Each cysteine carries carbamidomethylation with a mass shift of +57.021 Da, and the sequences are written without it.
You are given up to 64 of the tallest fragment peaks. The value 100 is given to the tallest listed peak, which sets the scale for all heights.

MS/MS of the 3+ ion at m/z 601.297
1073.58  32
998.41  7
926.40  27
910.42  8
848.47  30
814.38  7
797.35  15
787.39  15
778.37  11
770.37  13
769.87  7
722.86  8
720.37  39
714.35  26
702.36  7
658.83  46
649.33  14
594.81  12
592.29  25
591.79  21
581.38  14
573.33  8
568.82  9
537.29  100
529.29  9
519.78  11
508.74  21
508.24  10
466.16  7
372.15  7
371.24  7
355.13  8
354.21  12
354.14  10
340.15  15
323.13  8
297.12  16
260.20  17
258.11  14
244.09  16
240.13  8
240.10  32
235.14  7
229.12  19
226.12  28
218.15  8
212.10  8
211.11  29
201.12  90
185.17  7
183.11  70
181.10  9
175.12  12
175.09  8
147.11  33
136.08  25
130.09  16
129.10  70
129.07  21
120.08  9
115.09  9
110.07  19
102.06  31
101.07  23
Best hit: EVEQGADPQKACTQLK (confidence 0.99)
Formula: C74H124N22O28S | Intensity explained: 64% | Cleavages seen: 10 of 15 | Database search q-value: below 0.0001 | Source protein: Saposin B-type domain-containing protein (DPMN_024834, A0A9D4LS46) | Location: 253-268 | Residues whose order the peaks leave open: E1-V2, G5-A6, P8-Q9, C12-Q14
Fragment annotation: 101.07 Imm-Q | 102.06 a1 | 129.07 internal GA | 129.10 y1-H2O | 130.09 y1-NH3 | 147.11 y1 | 201.12 a2 | 211.11 b2-H2O | 226.12 internal PQ | 229.12 b2 | 240.10 internal EQ-H2O | 244.09 internal GAD | 258.11 internal EQ | 260.20 y2 | 340.15 b3-H2O | 354.21 internal PQK | 372.15 internal QGAD | 537.29 y9^2 | 594.81 y10^2 | 649.33 y5 | 658.83 y12^2 | 702.36 y6-H2O | 714.35 y13-NH3^2 | 720.37 y6 | 722.86 y13^2 | 778.37 y14-H2O^2 | 787.39 y14^2 | 848.47 y7 | 1073.58 y9

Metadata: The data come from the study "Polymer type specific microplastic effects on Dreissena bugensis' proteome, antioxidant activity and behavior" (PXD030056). Taxonomy: Dreissena rostriformis bugensis. The sample was digested using trypsin. The experiment used Q Exactive HF-X as its mass spectrometer.